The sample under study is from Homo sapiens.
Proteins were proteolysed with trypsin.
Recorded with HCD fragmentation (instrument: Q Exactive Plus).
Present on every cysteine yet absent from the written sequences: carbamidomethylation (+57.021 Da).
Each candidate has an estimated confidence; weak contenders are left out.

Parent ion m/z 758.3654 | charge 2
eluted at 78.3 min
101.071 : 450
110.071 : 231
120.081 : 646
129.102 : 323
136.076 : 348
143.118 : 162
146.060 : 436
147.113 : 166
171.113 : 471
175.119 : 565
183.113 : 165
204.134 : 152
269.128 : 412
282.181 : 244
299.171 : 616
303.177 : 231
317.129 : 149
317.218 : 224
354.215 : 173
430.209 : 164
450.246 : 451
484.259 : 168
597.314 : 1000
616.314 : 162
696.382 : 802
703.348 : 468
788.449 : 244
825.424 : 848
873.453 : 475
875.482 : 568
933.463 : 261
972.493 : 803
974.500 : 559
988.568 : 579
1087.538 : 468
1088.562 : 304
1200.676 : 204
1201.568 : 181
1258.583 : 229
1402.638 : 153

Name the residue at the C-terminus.
R, arginine.

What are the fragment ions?
y1 +R at 175.119 | y2 +Q at 303.177 | y3 +F at 450.246 | y4 +F at 597.314 | y5 +V at 696.382 | y6 +E at 825.424 | y7 +F at 972.493 | y9 +ND at 1201.568 | y10 +G at 1258.583 | y12 +GS at 1402.638 | b2 +LG at 171.113 | a2 at 143.118 | imm Q at 101.071 | imm F at 120.081

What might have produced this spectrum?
{"LGSGNDFEVFFQR": "99%"}
Likely interfering peptide: LGQMVLSGVDTVLGK, 2+, precursor 758.92. Ions: y1 at 147.113 | y2 at 204.134 | b3 at 299.171 | y3 at 317.218 | b4 at 430.209 | y8 at 788.449 | y9 at 875.482 | y10 at 988.568